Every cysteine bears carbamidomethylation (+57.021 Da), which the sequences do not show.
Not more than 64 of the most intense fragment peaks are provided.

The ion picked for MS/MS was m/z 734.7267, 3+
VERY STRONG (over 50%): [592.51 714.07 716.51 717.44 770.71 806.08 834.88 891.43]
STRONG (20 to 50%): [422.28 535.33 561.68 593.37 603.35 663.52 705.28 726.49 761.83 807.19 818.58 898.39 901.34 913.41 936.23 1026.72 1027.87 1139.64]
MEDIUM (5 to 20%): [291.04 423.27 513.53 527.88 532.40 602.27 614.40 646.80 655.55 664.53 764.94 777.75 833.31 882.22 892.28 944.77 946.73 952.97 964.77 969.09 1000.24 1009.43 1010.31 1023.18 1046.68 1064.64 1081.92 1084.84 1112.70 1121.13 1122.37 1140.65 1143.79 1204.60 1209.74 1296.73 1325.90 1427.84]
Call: ANESPLDSVLLTDALAGLFQK
ID confidence: near certain, 99%
Mods: none
Chemical formula: C98H160N24O33
Mass error: +0.1 ppm
Matched intensity: 51%
Bonds covered: 11 of 20
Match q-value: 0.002
Residues the ladder does not order: A1-E3, P5-V9, T12-A14, Q20-K21
Identified fragments:
422.28: y3
532.40: y10^2
535.33: y4
592.51: y5
593.37: y5 isotope
663.52: y6
714.07: b14^2
770.71: b15^2
806.08: b16^2
834.88: b17^2
882.22: b18-H2O^2
891.43: b18^2
901.34: y17^2
913.41: b9
944.77: y18^2
964.77: b19^2
1000.24: y19-H2O^2
1026.72: b10
1027.87: b10 isotope
1139.64: b11
1140.65: b11 isotope

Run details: This one is from Arabidopsis thaliana. The protease used was trypsin. The measurements were made on LTQ Orbitrap Velos. Fragment tolerance: 0.5 m/z.